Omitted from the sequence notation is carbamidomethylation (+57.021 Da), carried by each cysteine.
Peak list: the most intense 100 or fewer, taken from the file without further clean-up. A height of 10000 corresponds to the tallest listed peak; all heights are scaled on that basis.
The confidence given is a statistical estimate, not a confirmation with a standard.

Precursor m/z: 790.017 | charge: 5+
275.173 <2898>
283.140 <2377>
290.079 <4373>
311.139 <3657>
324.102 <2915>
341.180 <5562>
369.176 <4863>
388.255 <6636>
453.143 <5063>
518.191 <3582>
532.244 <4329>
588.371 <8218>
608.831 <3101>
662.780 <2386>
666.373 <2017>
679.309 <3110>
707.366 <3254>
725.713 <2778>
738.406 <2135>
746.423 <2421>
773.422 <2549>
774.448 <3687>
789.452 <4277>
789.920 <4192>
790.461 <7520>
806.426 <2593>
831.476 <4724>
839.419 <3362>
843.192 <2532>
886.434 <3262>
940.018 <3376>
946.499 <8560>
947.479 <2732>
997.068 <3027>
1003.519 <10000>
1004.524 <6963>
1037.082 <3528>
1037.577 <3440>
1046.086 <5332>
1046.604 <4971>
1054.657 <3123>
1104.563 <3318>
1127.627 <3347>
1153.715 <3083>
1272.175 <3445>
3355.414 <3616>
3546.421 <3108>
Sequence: ESGLYFIKPLKAKQQFLVYCEIDATGN(+0.98)GWTVLQK
Match confidence: probable, 90%
Modified residues: deamidation on N27
Molecular formula: C183H281N43O52S
Theoretical neutral mass: 3945.0386 Da
Intensity explained: 58%
Bond coverage: 12 of 33
Observed mass: 3945.049 Da
Fragment matches: 275.17 is y2 | 388.26 is y3 | 588.37 is y5 | 774.45 is y6 | 831.48 is y7 | 946.50 is y8 | 1003.52 is y9 | 1104.56 is y10 | 940.02 is b16++ | 1046.09 is b18++ | 1127.63 is b19++ | 1272.18 is b21++ | 369.18 is b4-H2O | 532.24 is b5-H2O | 679.31 is b6-H2O | 1037.08 is b18-H2O++ | 290.08 is internal-CE | 311.14 is internal-YF | 324.10 is internal-YC | 453.14 is internal-YCE | 518.19 is internal-CEID | 1004.52 is y9 isotope | 1037.58 is b18-H2O++ isotope

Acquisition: organism=Equus caballus. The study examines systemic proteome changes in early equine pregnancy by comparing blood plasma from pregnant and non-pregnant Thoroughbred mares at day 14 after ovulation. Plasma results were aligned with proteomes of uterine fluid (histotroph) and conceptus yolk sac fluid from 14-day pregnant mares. Experimental condition: health: non-pregnant; time: day 14 post-ovulation. The digesting enzyme was trypsin. Fragmentation method: HCD.